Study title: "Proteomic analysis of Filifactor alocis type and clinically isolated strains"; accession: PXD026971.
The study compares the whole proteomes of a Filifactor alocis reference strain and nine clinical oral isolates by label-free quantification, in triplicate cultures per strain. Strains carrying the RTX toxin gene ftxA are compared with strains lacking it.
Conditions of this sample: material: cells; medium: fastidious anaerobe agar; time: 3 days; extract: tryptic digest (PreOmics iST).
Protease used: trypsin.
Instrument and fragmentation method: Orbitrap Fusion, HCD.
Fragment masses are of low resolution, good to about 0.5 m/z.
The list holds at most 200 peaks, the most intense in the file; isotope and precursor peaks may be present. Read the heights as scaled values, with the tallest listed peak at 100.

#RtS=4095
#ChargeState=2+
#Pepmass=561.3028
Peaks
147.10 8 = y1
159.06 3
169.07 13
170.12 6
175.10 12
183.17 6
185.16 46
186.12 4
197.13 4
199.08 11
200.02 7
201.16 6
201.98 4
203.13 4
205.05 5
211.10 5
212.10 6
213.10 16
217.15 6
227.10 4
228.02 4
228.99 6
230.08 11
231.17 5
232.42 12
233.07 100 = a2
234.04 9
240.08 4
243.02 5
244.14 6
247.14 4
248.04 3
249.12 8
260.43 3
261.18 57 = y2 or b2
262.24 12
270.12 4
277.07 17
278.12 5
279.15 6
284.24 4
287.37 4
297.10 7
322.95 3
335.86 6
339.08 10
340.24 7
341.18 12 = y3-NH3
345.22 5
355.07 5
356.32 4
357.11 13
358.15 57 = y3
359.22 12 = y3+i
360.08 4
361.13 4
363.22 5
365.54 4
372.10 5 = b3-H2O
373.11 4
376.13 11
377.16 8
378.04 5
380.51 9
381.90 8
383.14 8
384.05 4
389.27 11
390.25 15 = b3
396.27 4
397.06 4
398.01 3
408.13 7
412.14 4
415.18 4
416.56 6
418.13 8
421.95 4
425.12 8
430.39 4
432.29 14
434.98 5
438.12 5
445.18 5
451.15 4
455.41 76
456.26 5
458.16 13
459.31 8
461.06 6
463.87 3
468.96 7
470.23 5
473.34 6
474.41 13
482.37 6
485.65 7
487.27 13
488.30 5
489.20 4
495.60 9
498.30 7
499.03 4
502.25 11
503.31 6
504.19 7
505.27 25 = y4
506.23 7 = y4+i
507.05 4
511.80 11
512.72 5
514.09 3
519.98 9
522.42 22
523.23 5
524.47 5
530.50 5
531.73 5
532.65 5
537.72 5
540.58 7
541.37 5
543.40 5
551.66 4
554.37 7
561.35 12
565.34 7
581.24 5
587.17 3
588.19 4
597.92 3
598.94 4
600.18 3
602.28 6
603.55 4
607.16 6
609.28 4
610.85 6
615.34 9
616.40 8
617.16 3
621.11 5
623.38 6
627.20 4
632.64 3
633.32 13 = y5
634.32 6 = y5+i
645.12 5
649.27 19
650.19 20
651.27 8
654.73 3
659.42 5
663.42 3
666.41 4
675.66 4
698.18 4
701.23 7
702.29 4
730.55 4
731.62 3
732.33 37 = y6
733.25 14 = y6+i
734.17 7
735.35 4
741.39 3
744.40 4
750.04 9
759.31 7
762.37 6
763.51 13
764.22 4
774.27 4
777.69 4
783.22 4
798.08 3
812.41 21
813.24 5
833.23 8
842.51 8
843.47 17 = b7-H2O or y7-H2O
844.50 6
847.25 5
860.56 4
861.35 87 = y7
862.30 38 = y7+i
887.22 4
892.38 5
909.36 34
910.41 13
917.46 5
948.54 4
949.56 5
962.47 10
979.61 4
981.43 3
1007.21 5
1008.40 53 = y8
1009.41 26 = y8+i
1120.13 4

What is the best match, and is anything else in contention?
IFEVQFPNK, 0.99

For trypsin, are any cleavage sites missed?
No.